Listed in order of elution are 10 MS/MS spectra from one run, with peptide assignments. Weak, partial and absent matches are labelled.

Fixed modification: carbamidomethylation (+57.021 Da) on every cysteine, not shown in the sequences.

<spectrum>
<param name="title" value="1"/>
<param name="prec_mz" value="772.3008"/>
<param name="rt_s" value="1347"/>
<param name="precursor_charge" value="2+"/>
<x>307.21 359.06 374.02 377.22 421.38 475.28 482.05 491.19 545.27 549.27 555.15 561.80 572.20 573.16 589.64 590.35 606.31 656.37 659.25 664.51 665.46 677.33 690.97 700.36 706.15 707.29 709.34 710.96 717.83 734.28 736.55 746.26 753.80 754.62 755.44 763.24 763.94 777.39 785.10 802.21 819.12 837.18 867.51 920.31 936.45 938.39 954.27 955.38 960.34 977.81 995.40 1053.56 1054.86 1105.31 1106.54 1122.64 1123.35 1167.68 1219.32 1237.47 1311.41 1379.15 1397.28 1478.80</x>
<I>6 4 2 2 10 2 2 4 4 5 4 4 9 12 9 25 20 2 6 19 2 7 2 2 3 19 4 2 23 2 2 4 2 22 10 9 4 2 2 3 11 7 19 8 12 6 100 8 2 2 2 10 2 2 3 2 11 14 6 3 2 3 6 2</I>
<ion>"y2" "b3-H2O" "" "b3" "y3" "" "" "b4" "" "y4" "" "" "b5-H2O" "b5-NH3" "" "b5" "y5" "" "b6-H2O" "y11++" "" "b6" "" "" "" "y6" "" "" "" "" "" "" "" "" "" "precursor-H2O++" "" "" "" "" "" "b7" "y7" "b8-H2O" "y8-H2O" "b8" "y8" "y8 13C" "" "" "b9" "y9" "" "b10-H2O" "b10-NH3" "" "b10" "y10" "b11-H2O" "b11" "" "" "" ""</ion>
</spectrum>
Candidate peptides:
  N(deam)TCNVSCTGQNCK: 99%

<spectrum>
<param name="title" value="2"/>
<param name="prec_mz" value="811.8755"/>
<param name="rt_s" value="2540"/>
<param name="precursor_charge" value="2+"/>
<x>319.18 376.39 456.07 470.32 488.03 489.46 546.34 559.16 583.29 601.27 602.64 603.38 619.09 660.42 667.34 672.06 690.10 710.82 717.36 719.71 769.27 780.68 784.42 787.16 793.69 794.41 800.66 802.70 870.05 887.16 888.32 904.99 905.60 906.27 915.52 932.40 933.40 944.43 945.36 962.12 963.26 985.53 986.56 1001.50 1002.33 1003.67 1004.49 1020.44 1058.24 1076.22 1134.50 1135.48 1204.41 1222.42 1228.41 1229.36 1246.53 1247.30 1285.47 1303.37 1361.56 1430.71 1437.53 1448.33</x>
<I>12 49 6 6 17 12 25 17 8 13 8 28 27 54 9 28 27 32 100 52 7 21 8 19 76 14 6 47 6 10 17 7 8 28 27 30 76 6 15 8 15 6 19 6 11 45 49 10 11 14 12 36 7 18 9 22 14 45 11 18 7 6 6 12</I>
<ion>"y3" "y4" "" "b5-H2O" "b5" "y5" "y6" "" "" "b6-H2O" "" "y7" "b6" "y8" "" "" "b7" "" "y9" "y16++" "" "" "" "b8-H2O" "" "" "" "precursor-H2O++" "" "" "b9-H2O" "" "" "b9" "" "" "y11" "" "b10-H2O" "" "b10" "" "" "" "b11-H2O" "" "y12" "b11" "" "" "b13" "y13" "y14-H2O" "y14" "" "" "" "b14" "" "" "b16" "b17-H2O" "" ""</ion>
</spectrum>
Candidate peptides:
  AISESMAN(deam)TGGGGLGGSR: 98%

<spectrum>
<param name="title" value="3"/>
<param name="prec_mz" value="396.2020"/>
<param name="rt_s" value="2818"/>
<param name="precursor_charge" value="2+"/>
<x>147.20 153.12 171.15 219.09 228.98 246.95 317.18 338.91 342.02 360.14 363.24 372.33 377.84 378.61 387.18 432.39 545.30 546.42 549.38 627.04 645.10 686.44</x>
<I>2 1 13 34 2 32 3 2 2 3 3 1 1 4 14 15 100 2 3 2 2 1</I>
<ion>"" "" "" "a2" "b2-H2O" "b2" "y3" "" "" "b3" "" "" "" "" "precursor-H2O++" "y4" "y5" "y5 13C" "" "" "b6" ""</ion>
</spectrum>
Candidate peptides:
  DMIN(deam)GLK: 98%

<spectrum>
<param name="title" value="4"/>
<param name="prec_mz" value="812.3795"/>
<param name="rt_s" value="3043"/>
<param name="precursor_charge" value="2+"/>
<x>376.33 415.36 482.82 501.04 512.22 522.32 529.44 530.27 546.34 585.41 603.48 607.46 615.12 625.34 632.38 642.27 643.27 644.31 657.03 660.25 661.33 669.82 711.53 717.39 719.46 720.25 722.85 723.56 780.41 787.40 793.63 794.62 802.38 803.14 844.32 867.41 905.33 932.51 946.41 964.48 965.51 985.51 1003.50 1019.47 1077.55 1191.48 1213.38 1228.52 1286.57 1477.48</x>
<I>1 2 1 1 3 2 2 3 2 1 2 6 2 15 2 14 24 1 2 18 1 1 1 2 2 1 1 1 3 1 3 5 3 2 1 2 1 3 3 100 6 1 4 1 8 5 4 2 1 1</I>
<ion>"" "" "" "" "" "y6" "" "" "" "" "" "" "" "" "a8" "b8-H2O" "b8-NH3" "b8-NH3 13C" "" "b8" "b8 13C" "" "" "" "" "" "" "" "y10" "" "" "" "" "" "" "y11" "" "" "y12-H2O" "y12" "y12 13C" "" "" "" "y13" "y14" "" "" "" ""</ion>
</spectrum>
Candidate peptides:
  GGGGGFNIPSGGGSGGGGFK: 90%

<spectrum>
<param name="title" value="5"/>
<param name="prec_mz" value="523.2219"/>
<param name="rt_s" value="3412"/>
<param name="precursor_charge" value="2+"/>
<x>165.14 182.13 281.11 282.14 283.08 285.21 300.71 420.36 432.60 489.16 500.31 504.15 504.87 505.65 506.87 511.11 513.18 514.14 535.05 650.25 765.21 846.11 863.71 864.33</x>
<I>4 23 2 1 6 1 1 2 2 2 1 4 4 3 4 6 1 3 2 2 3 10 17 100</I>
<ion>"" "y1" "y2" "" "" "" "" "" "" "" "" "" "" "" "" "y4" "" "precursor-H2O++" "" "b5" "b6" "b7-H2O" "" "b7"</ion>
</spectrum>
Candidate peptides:
  EEYIDDVY: 98%

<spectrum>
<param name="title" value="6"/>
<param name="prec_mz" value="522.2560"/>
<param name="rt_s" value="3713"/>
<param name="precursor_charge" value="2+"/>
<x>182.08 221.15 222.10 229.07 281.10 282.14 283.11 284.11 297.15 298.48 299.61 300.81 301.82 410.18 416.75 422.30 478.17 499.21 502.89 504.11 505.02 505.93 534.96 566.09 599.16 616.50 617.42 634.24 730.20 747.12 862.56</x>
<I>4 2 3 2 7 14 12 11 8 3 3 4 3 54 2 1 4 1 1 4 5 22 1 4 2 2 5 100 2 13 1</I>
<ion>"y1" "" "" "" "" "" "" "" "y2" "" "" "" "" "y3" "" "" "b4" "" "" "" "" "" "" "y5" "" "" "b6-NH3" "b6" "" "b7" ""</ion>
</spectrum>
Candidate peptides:
  YSNIGVIDY: 99%

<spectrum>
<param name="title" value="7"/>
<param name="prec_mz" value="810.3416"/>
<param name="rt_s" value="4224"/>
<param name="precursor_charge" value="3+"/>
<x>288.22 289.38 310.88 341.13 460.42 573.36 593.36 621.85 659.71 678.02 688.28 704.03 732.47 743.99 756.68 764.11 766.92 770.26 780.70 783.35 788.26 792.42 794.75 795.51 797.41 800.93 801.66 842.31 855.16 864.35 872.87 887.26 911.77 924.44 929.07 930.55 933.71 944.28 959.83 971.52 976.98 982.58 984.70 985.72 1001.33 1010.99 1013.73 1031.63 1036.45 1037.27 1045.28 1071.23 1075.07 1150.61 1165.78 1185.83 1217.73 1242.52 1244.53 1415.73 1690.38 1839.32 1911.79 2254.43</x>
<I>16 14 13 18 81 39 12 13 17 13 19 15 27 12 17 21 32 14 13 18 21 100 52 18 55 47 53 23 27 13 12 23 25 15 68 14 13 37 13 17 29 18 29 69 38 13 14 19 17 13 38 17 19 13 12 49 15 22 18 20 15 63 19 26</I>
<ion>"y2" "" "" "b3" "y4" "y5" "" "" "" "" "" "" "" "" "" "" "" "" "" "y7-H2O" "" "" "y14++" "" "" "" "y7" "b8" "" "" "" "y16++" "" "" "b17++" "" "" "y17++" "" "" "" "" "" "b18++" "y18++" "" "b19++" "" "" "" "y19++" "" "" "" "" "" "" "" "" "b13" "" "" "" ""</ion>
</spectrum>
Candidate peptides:
  DN(-nh3)QSDNGQDDNDNNVDILGDLR: 35%
  DNQ(-nh3)SDNGQDDNDNNVDILGDLR: 20%
  DNQSDN(-nh3)GQDDNDNNVDILGDLR: 10%
Localization is not certain.

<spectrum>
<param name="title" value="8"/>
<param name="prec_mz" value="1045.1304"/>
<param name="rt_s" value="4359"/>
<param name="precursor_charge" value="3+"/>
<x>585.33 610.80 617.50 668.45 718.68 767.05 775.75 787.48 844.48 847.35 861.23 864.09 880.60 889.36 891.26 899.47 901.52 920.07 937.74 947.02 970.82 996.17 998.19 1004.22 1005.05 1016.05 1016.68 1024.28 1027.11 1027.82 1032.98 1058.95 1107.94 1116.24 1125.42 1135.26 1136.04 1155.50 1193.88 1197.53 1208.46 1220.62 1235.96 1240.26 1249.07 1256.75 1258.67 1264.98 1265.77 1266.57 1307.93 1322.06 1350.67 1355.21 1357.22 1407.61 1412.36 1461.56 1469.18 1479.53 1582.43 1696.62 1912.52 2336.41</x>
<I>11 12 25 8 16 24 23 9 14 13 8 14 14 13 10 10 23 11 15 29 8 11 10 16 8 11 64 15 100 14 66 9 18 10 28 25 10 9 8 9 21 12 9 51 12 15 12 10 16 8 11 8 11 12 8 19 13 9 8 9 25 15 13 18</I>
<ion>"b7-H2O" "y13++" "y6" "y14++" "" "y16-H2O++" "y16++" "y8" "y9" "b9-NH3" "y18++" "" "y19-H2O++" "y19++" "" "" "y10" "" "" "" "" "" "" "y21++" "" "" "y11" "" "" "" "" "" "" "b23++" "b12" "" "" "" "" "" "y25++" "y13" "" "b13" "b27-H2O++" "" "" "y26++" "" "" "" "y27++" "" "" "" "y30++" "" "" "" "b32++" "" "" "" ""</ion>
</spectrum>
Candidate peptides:
  GFNGGGLNM(ox)GGFDNGGLNTDGFN(deam)GGGLNTGGLR at M+2: 85%

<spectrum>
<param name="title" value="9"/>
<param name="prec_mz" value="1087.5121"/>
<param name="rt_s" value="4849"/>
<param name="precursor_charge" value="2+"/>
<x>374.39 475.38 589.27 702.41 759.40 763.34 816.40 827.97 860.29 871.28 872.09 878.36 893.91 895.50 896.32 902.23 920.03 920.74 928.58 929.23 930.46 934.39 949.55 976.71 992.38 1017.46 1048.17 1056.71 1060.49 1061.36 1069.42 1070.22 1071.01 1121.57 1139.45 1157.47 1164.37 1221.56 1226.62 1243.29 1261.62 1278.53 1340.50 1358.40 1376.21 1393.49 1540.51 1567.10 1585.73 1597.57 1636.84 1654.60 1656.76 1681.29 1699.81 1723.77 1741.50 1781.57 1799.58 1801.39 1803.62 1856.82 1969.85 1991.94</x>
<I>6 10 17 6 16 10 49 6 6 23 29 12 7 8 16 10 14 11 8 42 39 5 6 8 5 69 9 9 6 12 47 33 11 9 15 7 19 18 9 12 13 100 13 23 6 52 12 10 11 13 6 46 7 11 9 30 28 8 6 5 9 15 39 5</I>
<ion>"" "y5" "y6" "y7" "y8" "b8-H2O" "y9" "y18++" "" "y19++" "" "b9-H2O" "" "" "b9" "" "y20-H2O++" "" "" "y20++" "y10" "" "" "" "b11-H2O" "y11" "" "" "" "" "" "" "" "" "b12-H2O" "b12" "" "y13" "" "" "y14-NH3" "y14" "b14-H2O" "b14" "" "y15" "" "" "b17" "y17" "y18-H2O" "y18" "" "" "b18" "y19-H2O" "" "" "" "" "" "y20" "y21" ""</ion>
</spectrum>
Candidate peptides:
  GFLN(deam)SGGFDGGFSNGGLNTGGLK: 95%

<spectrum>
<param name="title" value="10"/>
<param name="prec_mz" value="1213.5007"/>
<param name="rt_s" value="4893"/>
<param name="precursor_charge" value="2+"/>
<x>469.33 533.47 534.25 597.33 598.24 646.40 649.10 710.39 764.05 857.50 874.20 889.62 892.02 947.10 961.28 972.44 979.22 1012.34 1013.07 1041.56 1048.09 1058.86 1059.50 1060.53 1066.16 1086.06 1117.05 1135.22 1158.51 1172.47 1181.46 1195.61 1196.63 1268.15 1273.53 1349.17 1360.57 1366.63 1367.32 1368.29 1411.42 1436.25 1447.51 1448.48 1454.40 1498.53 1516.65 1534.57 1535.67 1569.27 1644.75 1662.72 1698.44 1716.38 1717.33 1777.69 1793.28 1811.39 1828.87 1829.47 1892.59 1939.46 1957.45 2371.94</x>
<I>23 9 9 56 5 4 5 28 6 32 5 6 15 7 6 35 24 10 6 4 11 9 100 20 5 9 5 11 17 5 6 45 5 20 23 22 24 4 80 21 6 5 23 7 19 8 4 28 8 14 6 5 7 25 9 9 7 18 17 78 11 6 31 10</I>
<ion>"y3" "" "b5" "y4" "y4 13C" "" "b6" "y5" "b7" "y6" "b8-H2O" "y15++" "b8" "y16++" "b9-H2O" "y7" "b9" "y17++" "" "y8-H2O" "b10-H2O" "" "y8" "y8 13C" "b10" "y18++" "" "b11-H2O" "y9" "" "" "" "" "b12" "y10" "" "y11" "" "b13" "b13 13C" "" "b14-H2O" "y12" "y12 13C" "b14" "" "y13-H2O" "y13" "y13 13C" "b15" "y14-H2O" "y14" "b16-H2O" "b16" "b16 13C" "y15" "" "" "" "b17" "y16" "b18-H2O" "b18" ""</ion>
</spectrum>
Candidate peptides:
  TN(-nh3)GFMDDQSSSDVSDFLQFM(ox)R: 70%

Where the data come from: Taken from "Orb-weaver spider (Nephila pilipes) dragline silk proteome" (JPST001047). The analysed material came from Nephila pilipes. Sample details: material: dragline silk. The protease used was trypsin. Instrument: LTQ Orbitrap. Fragment m/z values are accurate only to about 0.5.